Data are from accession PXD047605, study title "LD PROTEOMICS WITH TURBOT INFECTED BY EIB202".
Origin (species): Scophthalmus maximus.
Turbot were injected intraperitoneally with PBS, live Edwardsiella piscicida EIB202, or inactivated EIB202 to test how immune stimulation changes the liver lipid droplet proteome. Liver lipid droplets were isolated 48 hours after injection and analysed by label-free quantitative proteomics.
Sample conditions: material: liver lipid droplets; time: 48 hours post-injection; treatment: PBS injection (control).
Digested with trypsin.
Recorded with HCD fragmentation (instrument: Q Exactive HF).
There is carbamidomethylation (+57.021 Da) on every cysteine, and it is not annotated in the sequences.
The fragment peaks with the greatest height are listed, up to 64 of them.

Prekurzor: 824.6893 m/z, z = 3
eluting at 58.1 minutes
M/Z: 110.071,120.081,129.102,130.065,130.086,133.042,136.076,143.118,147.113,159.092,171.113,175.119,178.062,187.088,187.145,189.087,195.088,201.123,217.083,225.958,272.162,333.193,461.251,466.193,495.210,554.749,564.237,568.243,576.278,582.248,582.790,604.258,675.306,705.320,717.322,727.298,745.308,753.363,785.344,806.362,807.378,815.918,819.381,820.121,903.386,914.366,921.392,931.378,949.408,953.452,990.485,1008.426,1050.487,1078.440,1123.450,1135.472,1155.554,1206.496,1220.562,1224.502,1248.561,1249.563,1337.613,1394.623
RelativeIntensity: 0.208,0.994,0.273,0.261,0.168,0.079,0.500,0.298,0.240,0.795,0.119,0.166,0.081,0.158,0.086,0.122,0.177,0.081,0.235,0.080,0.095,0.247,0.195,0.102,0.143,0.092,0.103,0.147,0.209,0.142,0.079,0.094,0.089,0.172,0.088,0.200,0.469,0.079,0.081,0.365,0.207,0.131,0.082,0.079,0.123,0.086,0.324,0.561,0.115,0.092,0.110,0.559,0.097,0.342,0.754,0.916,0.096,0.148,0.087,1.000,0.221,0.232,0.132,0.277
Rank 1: GHWNSYWFGITDSDTEDQWK (prob. 99%)
Chemical formula: C113H146N28O36 | Calculated mass: 2471.0455 Da | Error: +0.2 ppm | Matched intensity: 82% | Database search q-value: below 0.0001 | Measured neutral mass: 2471.046 Da
Peak labels: 110.071 is imm. H, 120.081 is imm. F, 129.102 is y1-H2O, 130.086 is y1-NH3, 136.076 is imm. Y, 143.118 is int(GI-CO), 147.113 is y1, 159.092 is imm. W, 171.113 is int(GI), 189.087 is int(TD-CO), 195.088 is b2, 217.083 is int(TD), 272.162 is int(GIT), 333.193 is y2, 461.251 is y3, 466.193 is b7²⁺, 495.210 is b4, 564.237 is b5-H2O, 568.243 is b9²⁺, 576.278 is y4, 582.248 is b5, 675.306 is b11²⁺, 705.320 is y5, 727.298 is b6-H2O, 745.308 is b6, 806.362 is y6, 903.386 is y7-H2O, 914.366 is b7-NH3, 921.392 is y7, 931.378 is b7, 1008.426 is y8, 1078.440 is b8, 1123.450 is y9, 1135.472 is b9, 1206.496 is y10-H2O, 1220.562 is a10, 1224.502 is y10, 1248.561 is b10, 1249.563 is b10 isotope, 1394.623 is y12